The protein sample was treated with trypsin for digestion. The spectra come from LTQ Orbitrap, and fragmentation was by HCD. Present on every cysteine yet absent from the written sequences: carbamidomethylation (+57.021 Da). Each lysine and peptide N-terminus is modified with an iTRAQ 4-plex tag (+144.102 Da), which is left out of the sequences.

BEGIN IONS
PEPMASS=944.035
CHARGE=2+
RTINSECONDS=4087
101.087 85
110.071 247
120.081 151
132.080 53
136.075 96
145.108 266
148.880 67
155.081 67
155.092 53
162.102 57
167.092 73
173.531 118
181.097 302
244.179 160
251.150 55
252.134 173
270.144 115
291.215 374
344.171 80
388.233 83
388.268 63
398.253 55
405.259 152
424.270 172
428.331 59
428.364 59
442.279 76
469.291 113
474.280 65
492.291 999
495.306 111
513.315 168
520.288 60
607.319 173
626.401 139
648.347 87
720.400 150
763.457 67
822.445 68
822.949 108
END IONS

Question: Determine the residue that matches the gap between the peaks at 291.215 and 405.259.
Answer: Peak-to-peak difference 114.044; matches asparagine (N), residue mass 114.043.

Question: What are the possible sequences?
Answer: VPTAIHQLYLDSNK, probability 99%

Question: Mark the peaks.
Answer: 291.215 = y1, 405.259 = y2, 492.291 = y3, 607.319 = y4, 720.400 = y5, 822.445 = y13++, 244.179 = b1, 442.279 = b3, 513.315 = b4, 626.401 = b5, 763.457 = b6, 388.233 = y2-NH3, 474.280 = y3-H2O, 424.270 = b3-H2O, 495.306 = b4-H2O, 251.150 = internal-IH, 252.134 = internal-PTA-H2O, 270.144 = internal-PTA, 520.288 = internal-PTAIH, 648.347 = internal-PTAIHQ, 110.071 = imm. H, 136.075 = imm. Y, 145.108 = intact tag, 822.949 = y13++ M+1